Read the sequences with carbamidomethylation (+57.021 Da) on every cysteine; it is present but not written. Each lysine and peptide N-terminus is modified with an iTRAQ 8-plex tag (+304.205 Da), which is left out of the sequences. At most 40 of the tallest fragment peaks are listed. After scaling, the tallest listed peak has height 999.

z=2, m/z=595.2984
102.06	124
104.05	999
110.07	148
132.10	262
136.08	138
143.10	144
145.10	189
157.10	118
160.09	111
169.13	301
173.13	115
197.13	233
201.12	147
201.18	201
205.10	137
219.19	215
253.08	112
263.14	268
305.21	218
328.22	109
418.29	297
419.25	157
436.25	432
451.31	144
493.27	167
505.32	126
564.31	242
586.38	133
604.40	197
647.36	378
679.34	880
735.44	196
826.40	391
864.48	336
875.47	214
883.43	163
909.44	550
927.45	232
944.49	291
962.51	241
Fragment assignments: immonium M at 104.05, y1 at 132.10, y2 at 263.14, b1 at 436.25, b2 at 493.27, b3 at 564.31, b4 at 679.34, b5 at 826.40, b6-H2O at 909.44, b6 at 927.45
Proposed peptide: MGADFTML
P(correct): 0.99
Mods: only the fixed ones
Precursor mass error: -0.3 ppm
Precursor neutral mass: 1188.582 Da

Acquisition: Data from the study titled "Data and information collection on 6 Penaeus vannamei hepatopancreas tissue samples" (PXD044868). The sample was prepared from Penaeus vannamei. Sample conditions: material: hepatopancreas; treatment: white spot syndrome virus infection; time: 12 h post infection. For digestion, trypsin was used. Instrument of acquisition: Q Exactive HF.